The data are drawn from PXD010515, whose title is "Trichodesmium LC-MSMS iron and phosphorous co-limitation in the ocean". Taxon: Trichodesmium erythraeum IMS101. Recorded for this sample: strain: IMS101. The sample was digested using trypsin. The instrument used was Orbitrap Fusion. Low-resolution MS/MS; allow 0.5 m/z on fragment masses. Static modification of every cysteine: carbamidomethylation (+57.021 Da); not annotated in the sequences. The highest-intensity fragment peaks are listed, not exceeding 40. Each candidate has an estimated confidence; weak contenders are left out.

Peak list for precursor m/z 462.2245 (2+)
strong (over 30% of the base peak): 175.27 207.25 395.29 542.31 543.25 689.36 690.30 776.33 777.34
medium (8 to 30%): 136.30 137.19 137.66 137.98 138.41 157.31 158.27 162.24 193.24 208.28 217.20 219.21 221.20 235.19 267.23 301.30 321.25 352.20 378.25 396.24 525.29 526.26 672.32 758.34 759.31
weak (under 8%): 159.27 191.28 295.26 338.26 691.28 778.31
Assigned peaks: y5 (689.36), y6 (776.33), y4 (542.31), a2 (207.25), y3 (395.29), y5 M+1 (690.30), y4 M+1 (543.25), y1 (175.27), b2 (235.19), y4-NH3 (525.29), y3-NH3 (378.25), y2-NH3 (321.25), y3 M+1 (396.24), b2-H2O (217.20), y5-NH3 (672.32), y4-NH3 M+1 (526.26), y2 (338.26)
Rank 1: FSFFGYR (0.99)
Modifications: none
Theoretical neutral mass: 922.4337 Da
Intensity explained: 65%
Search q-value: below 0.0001
Species: Trichodesmium erythraeum
Measured neutral mass: 922.434 Da
Residues whose order the peaks leave open: none